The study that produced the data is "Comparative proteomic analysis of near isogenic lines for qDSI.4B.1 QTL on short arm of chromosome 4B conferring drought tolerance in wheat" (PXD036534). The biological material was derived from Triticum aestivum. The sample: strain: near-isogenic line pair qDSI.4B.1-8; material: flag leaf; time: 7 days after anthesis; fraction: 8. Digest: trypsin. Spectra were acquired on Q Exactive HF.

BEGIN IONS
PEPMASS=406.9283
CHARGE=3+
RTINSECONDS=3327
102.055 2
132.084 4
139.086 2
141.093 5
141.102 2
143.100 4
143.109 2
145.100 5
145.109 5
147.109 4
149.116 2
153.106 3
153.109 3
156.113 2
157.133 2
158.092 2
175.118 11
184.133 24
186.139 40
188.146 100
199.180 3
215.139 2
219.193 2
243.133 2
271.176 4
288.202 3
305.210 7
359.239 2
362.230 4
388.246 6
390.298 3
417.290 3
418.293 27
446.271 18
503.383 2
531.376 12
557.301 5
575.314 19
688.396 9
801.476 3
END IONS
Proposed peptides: {"(+304.21)-ILLESAIR": "99%"}
Modifications: an iTRAQ 8-plex tag on the N-terminus
Theoretical neutral mass: 1217.7650 Da
Error: -1.6 ppm
Explained intensity: 36%
Bonds covered: 7 of 7
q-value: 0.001
Neutral mass: 1217.763 Da
Residues the ladder does not order: none
Peak annotations: 418.293 b1, 575.314 y5, 446.271 y4, 531.376 b2, 175.118 y1, 688.396 y6, 305.210 whole tag, 557.301 y5-H2O, 271.176 y2-NH3, 390.298 a1, 288.202 y2, 801.476 y7, 158.092 y1-NH3, 359.239 y3, 102.055 E immonium, 503.383 a2